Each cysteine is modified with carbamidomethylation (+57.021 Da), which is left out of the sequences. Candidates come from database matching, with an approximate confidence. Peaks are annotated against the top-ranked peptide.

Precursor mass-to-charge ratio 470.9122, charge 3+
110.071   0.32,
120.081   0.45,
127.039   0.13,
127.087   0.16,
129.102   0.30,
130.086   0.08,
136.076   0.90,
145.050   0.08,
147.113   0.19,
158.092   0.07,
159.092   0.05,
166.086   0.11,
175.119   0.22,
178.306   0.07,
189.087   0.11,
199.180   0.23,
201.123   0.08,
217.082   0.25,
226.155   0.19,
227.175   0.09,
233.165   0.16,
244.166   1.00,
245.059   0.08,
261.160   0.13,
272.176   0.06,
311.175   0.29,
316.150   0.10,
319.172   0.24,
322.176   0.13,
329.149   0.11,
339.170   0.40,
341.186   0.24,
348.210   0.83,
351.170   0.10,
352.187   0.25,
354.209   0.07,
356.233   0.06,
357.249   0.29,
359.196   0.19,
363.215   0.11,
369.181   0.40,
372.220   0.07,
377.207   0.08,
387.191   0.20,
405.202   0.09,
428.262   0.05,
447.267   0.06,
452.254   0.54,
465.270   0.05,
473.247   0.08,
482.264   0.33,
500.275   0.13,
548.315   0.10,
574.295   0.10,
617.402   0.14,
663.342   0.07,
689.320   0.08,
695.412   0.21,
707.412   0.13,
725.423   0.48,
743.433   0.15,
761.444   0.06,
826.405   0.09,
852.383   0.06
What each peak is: no ion series assigned
Call: none found
Neutral mass: 1409.715 Da

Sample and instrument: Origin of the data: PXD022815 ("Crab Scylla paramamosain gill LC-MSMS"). In terms of species, the sample is from Scylla paramamosain. Digestion: trypsin. Mass spectrometer Orbitrap Fusion Lumos, fragmentation HCD.